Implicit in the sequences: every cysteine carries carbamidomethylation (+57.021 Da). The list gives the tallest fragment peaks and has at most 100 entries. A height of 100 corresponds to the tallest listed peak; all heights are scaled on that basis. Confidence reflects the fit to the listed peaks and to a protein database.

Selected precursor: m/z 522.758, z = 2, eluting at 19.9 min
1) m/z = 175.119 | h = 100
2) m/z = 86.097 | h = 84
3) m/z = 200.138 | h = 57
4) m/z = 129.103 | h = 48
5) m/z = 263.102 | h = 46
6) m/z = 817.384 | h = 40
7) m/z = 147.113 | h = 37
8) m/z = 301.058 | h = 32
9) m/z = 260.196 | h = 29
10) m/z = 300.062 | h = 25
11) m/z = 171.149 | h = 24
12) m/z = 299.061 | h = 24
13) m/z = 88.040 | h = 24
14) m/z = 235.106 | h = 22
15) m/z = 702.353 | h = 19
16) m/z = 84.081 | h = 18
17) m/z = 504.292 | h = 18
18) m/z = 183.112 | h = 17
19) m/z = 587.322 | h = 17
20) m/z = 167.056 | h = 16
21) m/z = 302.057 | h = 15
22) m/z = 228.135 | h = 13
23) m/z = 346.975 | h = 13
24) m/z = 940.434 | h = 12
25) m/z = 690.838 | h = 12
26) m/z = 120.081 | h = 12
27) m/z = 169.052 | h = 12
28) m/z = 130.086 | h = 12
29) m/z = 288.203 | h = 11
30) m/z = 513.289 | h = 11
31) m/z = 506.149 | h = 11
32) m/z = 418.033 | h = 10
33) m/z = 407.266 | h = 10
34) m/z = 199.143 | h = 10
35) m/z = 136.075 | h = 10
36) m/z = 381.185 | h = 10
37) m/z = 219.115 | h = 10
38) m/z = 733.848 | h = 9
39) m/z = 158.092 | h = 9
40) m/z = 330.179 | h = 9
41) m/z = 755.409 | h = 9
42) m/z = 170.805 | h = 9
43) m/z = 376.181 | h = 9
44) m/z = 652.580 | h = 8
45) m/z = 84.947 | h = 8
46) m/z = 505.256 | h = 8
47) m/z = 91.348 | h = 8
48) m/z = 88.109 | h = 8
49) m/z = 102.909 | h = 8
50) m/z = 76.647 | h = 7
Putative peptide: NLDDNNALR, almost certain, 99%
Mods: none
Molecular formula: C41H69N15O17
Calculated monoisotopic mass: 1043.4996 Da
Share of listed intensity explained: 37%
Backbone bonds with an ion: 5 of 8
From protein: Pentafunctional AROM polypeptide (ASPBRDRAFT_506980, A0A1L9UP61)
Organism: Aspergillus brasiliensis
Order not shown by the fragments: N1-L2, N5-A7
Fragment matches:
  86.097 imm(L/I)
  88.040 imm(D)
  158.092 y1-NH3
  175.119 y1
  200.138 a2
  228.135 b2
  288.203 y2
  587.322 y5
  702.353 y6
  817.384 y7

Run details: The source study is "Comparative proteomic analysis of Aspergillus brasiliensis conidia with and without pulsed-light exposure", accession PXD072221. The specimen is from Aspergillus brasiliensis CBS 101740. Proteins were digested with trypsin. The spectra were recorded on Q Exactive HF.